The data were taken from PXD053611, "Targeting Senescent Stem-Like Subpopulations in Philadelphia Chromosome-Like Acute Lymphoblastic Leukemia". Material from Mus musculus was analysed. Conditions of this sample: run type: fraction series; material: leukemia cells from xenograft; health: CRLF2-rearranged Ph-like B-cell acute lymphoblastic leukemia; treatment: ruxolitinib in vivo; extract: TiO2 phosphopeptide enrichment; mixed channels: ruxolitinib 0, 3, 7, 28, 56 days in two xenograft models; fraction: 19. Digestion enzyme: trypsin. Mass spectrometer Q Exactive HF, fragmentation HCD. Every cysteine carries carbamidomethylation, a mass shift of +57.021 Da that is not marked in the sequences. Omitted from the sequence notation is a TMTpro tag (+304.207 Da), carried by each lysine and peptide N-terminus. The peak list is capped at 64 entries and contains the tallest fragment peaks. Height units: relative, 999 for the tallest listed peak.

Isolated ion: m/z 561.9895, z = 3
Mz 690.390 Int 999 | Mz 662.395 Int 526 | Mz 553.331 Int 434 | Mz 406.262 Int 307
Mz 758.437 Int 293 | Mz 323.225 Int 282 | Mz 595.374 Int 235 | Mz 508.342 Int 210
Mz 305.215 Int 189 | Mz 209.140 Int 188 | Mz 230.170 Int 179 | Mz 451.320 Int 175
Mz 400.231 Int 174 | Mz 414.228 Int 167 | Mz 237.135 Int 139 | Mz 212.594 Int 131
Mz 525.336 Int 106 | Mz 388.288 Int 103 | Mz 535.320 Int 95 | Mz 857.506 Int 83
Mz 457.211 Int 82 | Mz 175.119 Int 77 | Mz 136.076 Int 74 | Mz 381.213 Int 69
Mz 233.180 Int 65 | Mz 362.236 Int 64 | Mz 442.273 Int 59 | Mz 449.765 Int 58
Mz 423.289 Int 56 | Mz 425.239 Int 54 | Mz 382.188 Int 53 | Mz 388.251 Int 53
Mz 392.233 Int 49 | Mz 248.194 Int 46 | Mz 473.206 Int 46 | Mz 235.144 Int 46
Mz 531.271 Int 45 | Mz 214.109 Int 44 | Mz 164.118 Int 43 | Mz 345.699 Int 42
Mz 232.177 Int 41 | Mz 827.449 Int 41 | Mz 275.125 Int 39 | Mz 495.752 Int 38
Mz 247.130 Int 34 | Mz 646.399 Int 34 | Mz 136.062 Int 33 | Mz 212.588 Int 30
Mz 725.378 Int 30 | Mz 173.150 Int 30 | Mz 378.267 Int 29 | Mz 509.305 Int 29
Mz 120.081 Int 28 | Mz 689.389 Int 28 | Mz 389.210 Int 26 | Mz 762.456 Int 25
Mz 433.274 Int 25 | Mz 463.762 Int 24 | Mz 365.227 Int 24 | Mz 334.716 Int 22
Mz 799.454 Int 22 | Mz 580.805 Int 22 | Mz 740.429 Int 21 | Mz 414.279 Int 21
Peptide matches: {"TFHHVYSGK": "confident, 99%"}
PTMs: only the fixed ones; Molecular formula: C66[13C]14H120N16[15N]4O19; Error: +4.6 ppm; Bond coverage: 8 of 8; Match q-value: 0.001; Protein match: Nucleolar RNA helicase 2 (Ddx21, Q9JIK5); Protein positions: 288-296; Organism: Mus musculus; Measured neutral mass: 1682.947 Da
Peak annotations: 120.081 imm. F | 136.076 imm. Y | 209.140 internal HV-CO | 237.135 internal HV | 247.130 internal HH-CO | 275.125 internal HH | 305.215 intact tag | 345.699 b3²⁺ | 378.267 a1 | 406.262 b1 | 414.228 b4²⁺ | 451.320 y1 | 463.762 b5²⁺ | 508.342 y2 | 525.336 a2 | 535.320 b2-H2O | 553.331 b2 | 595.374 y3 | 662.395 a3 | 690.390 b3 | 740.429 y4-H2O | 758.437 y4 | 799.454 a4 | 827.449 b4 | 857.506 y5